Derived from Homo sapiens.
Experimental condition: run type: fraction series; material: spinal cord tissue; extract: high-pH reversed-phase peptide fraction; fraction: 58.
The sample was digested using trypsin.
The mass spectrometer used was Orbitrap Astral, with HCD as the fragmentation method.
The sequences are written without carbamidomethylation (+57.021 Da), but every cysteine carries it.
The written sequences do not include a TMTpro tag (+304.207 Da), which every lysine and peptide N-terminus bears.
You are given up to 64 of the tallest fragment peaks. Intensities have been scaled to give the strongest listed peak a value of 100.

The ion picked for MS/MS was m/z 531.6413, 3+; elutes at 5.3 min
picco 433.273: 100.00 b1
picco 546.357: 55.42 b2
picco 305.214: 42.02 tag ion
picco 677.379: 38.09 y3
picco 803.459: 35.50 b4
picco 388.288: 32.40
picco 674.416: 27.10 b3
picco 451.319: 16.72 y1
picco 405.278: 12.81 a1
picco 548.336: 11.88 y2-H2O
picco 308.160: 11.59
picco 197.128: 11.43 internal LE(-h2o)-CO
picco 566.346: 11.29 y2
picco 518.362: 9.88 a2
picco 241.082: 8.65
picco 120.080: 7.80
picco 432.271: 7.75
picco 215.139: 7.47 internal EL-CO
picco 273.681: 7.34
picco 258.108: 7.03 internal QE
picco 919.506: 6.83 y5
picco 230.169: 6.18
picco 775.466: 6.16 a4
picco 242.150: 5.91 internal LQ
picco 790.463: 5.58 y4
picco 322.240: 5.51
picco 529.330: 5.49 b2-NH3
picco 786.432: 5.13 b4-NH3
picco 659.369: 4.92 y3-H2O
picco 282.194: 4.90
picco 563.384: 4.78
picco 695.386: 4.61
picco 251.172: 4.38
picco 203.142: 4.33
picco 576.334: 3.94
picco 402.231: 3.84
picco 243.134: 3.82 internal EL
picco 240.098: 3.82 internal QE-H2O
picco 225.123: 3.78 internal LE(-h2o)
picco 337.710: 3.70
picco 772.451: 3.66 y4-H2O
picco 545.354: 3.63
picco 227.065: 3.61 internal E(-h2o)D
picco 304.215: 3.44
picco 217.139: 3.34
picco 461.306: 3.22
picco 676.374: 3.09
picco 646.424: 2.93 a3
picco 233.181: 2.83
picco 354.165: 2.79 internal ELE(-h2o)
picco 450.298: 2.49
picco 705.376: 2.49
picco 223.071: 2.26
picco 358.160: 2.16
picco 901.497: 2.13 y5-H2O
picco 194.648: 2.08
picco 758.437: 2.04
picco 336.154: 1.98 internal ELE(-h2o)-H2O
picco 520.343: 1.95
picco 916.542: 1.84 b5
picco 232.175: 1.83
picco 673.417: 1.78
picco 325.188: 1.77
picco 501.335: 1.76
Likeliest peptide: QLQELE(-h2o)DK
ID confidence: 80%
Alternatives: QLQELED(-h2o)K, probability 10%
Positional isomers that this scan does not fully resolve.
Protein's organism: Homo sapiens | Neutral mass: 1591.902 Da